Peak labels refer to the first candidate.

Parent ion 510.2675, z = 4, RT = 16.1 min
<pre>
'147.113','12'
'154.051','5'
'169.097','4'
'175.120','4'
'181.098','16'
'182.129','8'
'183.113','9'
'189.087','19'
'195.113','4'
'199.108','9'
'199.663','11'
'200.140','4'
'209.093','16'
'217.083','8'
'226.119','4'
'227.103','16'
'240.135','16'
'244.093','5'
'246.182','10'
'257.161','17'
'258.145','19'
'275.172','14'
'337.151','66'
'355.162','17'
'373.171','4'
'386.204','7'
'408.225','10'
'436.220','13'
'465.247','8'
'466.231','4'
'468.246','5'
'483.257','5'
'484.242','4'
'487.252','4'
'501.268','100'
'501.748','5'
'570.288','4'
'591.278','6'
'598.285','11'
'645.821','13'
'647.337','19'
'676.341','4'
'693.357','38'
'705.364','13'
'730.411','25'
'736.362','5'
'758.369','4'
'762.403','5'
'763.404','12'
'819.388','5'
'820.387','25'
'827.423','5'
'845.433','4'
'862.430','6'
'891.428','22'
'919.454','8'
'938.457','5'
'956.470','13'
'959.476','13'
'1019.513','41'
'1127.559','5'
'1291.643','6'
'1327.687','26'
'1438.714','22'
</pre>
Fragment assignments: no ion series assigned
Best hit: no confident match

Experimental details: Conditions of this sample: organism: Treponema phagedenis; material: cell pellet. Cleaved with trypsin. What were the spectra measured on? Q Exactive.